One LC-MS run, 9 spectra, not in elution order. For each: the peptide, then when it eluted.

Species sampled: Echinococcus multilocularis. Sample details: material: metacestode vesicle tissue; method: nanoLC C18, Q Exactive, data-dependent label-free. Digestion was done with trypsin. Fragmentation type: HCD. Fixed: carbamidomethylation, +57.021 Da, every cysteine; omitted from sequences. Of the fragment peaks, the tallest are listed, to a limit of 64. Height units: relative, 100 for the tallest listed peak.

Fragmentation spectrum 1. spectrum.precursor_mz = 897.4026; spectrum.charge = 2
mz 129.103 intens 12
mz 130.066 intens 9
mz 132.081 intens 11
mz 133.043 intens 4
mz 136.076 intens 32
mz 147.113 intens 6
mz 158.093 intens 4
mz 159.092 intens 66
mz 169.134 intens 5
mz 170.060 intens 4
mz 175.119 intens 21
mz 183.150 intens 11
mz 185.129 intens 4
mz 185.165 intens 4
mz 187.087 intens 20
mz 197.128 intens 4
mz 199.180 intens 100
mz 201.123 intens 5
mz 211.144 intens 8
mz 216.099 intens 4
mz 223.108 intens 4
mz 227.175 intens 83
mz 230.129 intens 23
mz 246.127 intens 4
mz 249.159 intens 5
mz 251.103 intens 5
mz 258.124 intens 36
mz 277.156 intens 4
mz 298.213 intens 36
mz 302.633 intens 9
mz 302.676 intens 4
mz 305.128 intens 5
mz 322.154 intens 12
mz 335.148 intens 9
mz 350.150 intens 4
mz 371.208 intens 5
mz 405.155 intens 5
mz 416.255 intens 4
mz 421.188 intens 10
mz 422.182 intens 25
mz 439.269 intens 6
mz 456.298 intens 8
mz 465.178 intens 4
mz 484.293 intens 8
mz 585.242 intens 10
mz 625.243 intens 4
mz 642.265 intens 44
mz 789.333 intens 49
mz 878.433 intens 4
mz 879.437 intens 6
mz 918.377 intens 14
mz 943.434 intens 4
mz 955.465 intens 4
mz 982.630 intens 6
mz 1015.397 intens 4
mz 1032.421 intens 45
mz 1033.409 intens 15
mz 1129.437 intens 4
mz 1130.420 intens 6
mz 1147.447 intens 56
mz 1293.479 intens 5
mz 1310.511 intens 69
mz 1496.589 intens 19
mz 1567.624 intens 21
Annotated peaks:
- 199.180: a2
- 227.175: b2
- 1310.511: y10
- 159.092: W immonium
- 1147.447: y9
- 789.333: y6
- 1032.421: y8
- 642.265: y5
- 258.124: AW internal
- 298.213: b3
- 136.076: Y immonium
- 422.182: y3
- 230.129: AW-CO internal
- 175.119: y1
- 1567.624: y12
- 1496.589: y11
- 918.377: y7
- 322.154: WY-CO internal
- 585.242: y4
- 421.188: AWY internal
- 335.148: y2
- 484.293: b4
- 456.298: a4
- 1130.420: y9-NH3
- 371.208: IAW internal
- 251.103: YS internal
- 1293.479: y10-NH3
- 405.155: y3-NH3
- 223.108: YS-CO internal
- 350.150: WY internal
- 625.243: y5-NH3
- 465.178: WYD internal
- 1129.437: y9-H2O
- 133.043: C(cam) immonium
- 158.093: y1-NH3
- 1015.397: y8-NH3
- 185.129: IA internal
Best hit: LIAWYDNEFGYSCR [confident]
Retention time: 44.2 min

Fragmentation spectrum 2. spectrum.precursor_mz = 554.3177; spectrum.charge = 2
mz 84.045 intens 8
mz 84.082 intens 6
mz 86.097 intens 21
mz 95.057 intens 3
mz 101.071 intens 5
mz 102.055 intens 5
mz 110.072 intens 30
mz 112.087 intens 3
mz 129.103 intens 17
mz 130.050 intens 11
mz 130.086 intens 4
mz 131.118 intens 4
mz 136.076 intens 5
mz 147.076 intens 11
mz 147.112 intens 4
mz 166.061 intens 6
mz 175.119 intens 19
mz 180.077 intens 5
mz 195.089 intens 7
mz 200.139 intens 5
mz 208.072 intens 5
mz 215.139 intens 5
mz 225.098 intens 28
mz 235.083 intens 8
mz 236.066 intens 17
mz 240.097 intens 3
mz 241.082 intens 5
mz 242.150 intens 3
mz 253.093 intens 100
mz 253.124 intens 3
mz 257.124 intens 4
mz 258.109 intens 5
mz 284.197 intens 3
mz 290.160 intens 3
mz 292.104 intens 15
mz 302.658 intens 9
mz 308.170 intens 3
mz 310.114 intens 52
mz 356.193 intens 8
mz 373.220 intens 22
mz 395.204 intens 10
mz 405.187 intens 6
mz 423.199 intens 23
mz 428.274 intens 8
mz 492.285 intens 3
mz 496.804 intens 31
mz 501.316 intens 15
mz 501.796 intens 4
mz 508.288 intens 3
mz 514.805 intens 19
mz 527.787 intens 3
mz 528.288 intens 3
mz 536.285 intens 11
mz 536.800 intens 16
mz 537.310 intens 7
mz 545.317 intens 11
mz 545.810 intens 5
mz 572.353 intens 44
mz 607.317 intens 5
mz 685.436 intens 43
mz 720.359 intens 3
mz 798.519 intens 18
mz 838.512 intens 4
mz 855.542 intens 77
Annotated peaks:
- 253.093: b2
- 855.542: y8
- 310.114: b3
- 572.353: y5
- 685.436: y6
- 496.804: y9²⁺
- 110.072: H immonium
- 225.098: a2
- 423.199: b4
- 373.220: y3
- 86.097: L/I immonium
- 175.119: y1
- 798.519: y7
- 292.104: b3-H2O
- 501.316: y4
- 536.285: b5
- 545.317: precursor-H2O²⁺
- 395.204: a4
- 428.274: y8²⁺
- 235.083: b2-H2O
- 356.193: y3-NH3
- 195.089: HG internal
- 84.082: K-NH3 immonium
- 405.187: b4-H2O
- 200.139: AK internal
- 607.317: b6
- 838.512: y8-NH3
- 308.170: HGL internal
- 284.197: GLL internal
- 112.087: R-NH3 immonium
- 508.288: a5
Best hit: DHGLLAKPTR [confident]
Retention time: 15.8 min

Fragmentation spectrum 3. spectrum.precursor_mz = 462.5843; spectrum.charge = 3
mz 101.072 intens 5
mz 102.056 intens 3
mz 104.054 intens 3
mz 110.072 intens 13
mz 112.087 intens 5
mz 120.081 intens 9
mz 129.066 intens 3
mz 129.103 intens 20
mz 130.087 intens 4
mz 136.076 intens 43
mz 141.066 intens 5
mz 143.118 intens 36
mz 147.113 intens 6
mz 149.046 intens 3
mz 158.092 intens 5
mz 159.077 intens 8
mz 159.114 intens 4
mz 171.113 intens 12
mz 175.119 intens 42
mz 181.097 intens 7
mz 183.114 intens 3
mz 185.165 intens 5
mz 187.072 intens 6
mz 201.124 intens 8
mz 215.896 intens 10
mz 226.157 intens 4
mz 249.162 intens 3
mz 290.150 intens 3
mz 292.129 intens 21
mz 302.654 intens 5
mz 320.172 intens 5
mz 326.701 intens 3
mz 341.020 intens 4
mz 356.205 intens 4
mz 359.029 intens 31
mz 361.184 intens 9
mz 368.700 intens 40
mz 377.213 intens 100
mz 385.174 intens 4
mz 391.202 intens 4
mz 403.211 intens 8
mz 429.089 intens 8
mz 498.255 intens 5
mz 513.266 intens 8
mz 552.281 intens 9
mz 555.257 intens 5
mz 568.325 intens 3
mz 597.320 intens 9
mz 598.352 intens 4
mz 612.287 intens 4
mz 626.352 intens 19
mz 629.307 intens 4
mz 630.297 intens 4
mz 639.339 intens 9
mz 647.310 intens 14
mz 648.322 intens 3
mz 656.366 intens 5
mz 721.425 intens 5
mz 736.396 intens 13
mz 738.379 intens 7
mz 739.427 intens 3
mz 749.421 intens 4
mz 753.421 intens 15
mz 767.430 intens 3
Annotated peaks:
- 175.119: y1
- 626.352: b6
- 647.310: y6
- 597.320: b12-H2O²⁺
- 361.184: y3
- 513.266: b5
- 181.097: y3²⁺
- 101.072: Q immonium
- 112.087: R-NH3 immonium
- 721.425: b7-H2O
- 158.092: y1-NH3
- 630.297: y6-NH3
- 629.307: y6-H2O
- 226.157: b2
- 102.056: E immonium
- 739.427: b7
- 290.150: y2
Best hit: KPTGELLGQTADR [confident]
Retention time: 19.2 min

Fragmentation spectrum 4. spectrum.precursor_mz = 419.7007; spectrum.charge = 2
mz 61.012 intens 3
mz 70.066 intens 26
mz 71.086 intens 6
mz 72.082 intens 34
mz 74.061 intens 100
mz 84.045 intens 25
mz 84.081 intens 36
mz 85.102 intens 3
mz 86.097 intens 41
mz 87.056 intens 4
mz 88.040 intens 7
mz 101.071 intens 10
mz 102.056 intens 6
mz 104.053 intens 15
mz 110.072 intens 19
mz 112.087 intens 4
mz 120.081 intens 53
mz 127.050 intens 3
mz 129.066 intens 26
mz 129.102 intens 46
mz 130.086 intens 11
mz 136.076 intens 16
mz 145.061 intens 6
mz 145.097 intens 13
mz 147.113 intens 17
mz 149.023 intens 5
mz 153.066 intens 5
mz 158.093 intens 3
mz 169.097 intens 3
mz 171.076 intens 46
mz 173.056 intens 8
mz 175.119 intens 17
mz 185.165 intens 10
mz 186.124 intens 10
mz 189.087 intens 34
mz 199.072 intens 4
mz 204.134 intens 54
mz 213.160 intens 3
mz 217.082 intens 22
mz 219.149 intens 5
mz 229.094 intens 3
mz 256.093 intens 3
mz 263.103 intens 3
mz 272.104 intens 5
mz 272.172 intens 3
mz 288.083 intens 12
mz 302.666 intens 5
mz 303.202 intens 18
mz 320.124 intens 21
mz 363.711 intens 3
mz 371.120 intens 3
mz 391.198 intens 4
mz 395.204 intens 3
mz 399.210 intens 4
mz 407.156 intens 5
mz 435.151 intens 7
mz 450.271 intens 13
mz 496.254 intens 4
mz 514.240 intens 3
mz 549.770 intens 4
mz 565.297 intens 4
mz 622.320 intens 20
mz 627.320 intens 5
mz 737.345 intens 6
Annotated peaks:
- 74.061: a1
- 204.134: y2
- 120.081: F immonium
- 129.102: y1-H2O
- 84.081: K-NH3 immonium
- 72.082: V immonium
- 189.087: a2
- 217.082: b2
- 320.124: GDF internal
- 622.320: y6
- 303.202: y3
- 147.113: y1
- 450.271: y4
- 288.083: DGD internal
- 130.086: y1-NH3
- 186.124: y2-H2O
- 173.056: DG internal
- 88.040: D immonium
- 435.151: DGDF internal
- 737.345: y7
- 145.061: DG-CO internal
- 565.297: y5
- 199.072: b2-H2O
- 263.103: DF internal
- 371.120: b4-H2O
- 256.093: b3-H2O
Best hit: TDGDFVGK [confident]
Retention time: 16.5 min

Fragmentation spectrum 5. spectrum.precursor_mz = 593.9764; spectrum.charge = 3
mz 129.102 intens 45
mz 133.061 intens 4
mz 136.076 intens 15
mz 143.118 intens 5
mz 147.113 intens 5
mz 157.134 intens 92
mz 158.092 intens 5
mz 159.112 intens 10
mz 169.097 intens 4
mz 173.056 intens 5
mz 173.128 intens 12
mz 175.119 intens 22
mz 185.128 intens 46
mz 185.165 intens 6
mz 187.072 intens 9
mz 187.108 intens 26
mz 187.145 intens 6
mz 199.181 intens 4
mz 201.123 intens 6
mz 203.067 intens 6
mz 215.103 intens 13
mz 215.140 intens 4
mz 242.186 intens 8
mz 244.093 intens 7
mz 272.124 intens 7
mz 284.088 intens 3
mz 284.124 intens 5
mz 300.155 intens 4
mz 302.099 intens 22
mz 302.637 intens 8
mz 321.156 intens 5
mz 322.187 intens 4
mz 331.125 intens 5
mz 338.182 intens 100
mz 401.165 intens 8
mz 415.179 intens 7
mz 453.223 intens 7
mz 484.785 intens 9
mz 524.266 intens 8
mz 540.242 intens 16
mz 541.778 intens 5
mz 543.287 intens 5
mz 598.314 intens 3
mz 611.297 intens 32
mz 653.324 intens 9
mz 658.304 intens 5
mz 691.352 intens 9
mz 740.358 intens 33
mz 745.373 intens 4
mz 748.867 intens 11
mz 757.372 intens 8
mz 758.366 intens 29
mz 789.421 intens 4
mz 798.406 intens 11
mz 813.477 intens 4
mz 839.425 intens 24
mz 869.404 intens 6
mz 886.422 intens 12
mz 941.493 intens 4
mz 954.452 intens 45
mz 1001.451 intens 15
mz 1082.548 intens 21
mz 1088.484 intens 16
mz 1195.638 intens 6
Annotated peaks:
- 338.182: y2
- 157.134: a2
- 185.128: b2
- 954.452: y8
- 740.358: y6
- 839.425: y7
- 175.119: y1
- 302.099: DGE internal
- 1082.548: y9
- 540.242: y4
- 136.076: Y immonium
- 215.103: VD internal
- 173.128: SL-CO internal
- 748.867: y13²⁺
- 798.406: y14²⁺
- 653.324: y5
- 691.352: y12²⁺
- 187.072: GE internal
- 401.165: VDGE internal
- 242.186: LK internal
- 272.124: VDG internal
- 415.179: DGEL internal
- 201.123: SL internal
- 1195.638: y10
- 203.067: SD internal
- 158.092: y1-NH3
- 541.778: y9²⁺
- 321.156: y2-NH3
- 173.056: DG internal
- 941.493: b9
- 300.155: GEL internal
- 284.088: DGE-H2O internal
- 598.314: y10²⁺
Best hit: ALVDGELKDVSLSDYR [confident]
Probably mixed in: VSDQFSAMFR, 2+, precursor 594.28. Ions: b2 187.108, y2 322.187, y4 524.266, y5 611.297, y6 758.366, y7 886.422, y8 1001.451, y9 1088.484
Retention time: 32.7 min

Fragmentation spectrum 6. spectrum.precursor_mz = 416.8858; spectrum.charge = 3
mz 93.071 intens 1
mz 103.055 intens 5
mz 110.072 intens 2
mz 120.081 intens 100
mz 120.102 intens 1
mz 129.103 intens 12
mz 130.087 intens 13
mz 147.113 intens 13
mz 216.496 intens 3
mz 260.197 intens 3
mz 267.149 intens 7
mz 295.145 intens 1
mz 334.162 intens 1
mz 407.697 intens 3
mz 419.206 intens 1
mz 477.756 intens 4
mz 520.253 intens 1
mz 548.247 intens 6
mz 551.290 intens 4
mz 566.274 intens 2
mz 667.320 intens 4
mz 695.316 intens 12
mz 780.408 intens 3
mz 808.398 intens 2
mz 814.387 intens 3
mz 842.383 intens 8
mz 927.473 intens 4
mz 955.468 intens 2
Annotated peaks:
- 120.081: F immonium
- 130.087: y1-NH3
- 147.113: y1
- 129.103: y1-H2O
- 842.383: b6
- 267.149: a2
- 548.247: FRDE internal
- 477.756: y7²⁺
- 551.290: y8²⁺
- 814.387: a6
- 260.197: y2
- 566.274: FFRD internal
- 419.206: FRD internal
- 295.145: b2
Best hit: FFFRDEFLK [confident]
Retention time: 35.2 min

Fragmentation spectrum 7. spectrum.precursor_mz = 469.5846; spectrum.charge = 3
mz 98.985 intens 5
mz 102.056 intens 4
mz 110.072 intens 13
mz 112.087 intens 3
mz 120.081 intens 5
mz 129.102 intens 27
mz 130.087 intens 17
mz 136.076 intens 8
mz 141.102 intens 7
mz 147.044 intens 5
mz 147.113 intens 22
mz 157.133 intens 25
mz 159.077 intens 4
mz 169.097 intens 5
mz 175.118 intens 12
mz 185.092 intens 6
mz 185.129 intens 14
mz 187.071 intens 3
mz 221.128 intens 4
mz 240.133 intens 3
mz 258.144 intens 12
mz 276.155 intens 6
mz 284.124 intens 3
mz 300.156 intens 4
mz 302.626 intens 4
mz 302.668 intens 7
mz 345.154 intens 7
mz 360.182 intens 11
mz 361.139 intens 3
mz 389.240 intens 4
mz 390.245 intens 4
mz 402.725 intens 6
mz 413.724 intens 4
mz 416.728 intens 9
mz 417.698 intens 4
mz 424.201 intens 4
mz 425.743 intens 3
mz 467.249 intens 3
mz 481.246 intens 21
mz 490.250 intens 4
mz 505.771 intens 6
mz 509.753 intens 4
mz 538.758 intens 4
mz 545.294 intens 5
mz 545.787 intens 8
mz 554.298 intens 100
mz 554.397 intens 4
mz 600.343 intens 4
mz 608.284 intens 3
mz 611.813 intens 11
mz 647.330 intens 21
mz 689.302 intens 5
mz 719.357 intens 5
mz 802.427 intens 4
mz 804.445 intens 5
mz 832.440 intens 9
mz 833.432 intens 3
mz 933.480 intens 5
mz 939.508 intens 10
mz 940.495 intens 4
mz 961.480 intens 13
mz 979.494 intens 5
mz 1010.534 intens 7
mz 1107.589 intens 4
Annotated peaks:
- 554.298: y9²⁺
- 129.102: y1-H2O
- 157.133: a2
- 147.113: y1
- 647.330: y11²⁺
- 130.087: y1-NH3
- 185.129: b2
- 110.072: H immonium
- 258.144: y2-H2O
- 611.813: y10²⁺
- 939.508: y7
- 545.787: y9-NH3²⁺
- 141.102: PA-CO internal
- 1010.534: y8
- 505.771: y8²⁺
- 276.155: y2
- 169.097: PA internal
- 545.294: y9-H2O²⁺
- 719.357: PAHREQ internal
- 1107.589: y9
- 509.753: b9²⁺
- 102.056: E immonium
- 300.156: b3
- 389.240: y3
- 159.077: AD-CO internal
- 284.124: ADP internal
- 112.087: R-NH3 immonium
- 187.071: AD internal
Best hit: IADPAHREQLEK [confident]
Retention time: 15.5 min

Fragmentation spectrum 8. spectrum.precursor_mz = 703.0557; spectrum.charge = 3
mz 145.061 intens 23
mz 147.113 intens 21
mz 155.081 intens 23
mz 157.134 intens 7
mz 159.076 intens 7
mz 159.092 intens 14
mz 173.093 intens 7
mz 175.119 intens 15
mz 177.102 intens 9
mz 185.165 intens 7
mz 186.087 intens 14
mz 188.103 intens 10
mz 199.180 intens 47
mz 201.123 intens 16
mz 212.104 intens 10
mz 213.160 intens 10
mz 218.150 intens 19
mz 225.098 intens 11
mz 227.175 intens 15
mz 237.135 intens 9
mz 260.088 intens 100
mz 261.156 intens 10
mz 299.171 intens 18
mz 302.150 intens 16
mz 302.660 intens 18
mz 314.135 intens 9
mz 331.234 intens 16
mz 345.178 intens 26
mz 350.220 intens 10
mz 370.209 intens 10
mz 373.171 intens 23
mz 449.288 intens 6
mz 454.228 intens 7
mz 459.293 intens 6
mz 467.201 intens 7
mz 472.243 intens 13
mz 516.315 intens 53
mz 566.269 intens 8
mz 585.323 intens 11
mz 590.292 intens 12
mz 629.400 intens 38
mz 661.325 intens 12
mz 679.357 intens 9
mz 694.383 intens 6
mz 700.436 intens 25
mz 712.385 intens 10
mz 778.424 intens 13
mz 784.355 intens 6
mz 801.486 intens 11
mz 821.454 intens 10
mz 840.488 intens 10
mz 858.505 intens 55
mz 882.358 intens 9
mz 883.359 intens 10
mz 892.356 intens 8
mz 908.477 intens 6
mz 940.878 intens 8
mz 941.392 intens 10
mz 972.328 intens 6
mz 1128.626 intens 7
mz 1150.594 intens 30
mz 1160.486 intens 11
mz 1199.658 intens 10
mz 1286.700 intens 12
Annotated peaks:
- 260.088: b3
- 858.505: y9
- 516.315: y5
- 629.400: y6
- 1150.594: b13
- 345.178: a4
- 700.436: y7
- 155.081: TA-H2O internal
- 145.061: b2
- 373.171: b4
- 147.113: y1
- 218.150: y2
- 299.171: IGQ internal
- 201.123: y2-NH3
- 331.234: y3
- 186.087: GQ internal
- 472.243: b5
- 1286.700: y15
- 801.486: y8
- 225.098: HS internal
- 585.323: b6
- 213.160: IV internal
- 712.385: y16²⁺
- 821.454: b8
- 1199.658: y14
- 840.488: y9-H2O
- 370.209: AIGQ internal
- 350.220: LVH internal
- 237.135: VH internal
- 185.165: IV-CO internal
- 454.228: b5-H2O
- 159.076: SA internal
- 173.093: TA internal
- 1128.626: y13
- 908.477: b9
- 449.288: VLVH internal
- 459.293: y4
Best hit: SGDIVLVHSAGGGVGTAIGQLAK [confident]
Retention time: 34.8 min

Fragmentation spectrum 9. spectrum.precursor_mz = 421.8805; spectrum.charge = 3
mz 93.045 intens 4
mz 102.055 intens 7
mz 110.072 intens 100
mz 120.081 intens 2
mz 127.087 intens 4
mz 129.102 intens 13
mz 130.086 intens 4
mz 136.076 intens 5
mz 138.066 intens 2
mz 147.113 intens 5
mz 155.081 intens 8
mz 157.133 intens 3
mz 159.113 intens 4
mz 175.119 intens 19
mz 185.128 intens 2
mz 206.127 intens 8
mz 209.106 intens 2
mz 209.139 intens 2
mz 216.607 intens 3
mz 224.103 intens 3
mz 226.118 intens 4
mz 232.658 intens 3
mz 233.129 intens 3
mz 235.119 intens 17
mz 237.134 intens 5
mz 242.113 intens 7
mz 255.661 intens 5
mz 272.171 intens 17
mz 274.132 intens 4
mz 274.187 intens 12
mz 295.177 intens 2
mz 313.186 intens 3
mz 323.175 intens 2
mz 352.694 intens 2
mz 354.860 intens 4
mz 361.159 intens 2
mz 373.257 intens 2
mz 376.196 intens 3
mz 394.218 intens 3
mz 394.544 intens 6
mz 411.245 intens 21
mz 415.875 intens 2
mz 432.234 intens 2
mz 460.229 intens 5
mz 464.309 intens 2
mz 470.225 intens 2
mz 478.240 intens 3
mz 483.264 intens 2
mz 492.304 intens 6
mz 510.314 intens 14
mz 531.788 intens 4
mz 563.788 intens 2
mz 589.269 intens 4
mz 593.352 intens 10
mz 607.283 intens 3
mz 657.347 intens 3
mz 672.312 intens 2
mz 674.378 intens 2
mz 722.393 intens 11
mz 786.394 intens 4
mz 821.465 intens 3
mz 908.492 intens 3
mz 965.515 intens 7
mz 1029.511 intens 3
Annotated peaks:
- 110.072: H immonium
- 411.245: y3
- 175.119: y1
- 235.119: b2
- 510.314: y4
- 274.187: y2
- 722.393: y6-CH4SO
- 593.352: y5-CH4SO
- 206.127: y3²⁺
- 155.081: PG internal
- 102.055: E immonium
- 242.113: PGS internal
- 965.515: y9-CH4SO
- 492.304: y4-H2O
- 460.229: b5-H2O
- 255.661: y4²⁺
- 237.134: VH internal
- 274.132: b3-H2O
- 589.269: b6-H2O
- 531.788: y10-CH4SO²⁺
- 127.087: PG-CO internal
- 786.394: y6
- 394.218: y3-NH3
- 607.283: b6
- 478.240: b5
- 821.465: y7-CH4SO
- 224.103: PGS-H2O internal
- 657.347: y5
- 908.492: y8-CH4SO
- 376.196: y10³⁺
- 1029.511: y9
- 361.159: b4-H2O
- 415.875: precursor-H2O³⁺
- 563.788: y10²⁺
- 209.139: VH-CO internal
- 470.225: PGSVE internal
Best hit: HPGSVEM(ox)VHVR [confident]
Retention time: 15.2 min